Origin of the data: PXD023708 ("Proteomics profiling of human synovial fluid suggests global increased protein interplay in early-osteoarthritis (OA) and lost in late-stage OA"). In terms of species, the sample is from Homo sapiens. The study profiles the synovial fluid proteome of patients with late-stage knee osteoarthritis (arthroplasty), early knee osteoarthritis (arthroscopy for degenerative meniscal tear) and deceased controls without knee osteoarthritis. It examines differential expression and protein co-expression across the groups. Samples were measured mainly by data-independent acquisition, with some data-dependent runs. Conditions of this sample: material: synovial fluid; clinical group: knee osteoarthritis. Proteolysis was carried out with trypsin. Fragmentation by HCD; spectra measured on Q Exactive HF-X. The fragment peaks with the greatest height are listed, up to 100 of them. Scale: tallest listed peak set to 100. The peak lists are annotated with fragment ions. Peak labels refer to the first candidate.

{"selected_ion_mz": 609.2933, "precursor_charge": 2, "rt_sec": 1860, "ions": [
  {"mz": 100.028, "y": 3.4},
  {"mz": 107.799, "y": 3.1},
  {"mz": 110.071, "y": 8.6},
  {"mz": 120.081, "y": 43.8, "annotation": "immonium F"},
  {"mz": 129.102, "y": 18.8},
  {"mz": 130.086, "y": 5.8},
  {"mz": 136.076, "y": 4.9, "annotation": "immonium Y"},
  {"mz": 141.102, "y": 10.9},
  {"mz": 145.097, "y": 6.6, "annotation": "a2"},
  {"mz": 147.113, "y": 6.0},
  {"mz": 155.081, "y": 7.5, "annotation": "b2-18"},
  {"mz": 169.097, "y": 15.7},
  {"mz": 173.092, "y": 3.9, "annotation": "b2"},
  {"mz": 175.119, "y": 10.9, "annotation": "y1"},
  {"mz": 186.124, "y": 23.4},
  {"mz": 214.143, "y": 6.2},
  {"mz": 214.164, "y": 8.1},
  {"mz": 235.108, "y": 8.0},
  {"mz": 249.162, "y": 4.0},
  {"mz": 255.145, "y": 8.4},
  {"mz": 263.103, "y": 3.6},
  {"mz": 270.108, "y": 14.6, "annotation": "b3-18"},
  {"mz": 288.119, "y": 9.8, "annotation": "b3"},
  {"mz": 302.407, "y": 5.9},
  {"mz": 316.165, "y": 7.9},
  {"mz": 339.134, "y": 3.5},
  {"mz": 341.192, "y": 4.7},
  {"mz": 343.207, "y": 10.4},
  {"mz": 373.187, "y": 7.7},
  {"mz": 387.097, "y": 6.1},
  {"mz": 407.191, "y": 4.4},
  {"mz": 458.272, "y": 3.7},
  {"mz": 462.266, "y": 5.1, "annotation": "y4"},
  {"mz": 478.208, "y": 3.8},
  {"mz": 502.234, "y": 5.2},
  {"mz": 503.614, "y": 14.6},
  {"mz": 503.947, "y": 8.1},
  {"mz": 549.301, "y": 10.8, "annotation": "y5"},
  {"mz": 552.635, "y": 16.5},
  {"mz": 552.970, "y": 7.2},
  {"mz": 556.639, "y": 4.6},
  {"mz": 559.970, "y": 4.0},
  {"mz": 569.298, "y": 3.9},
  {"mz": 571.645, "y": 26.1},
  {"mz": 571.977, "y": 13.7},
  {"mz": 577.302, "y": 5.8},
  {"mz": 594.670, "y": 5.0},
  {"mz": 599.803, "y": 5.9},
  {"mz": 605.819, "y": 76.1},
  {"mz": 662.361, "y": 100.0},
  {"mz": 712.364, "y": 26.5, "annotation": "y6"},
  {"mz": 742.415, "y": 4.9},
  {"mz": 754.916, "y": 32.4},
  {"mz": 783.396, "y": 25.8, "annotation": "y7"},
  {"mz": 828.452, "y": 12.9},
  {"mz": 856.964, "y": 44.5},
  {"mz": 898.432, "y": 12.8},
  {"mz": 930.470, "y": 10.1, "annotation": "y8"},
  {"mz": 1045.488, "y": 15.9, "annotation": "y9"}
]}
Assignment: ATDFAYSSTVR
Estimated confidence: very high
Modified residues: none
Chemical formula: C53H80N14O19
Share of listed intensity explained: 25%
Taxon: Homo sapiens
Neutral mass: 1216.572 Da
Specificity: one end was not made by the enzyme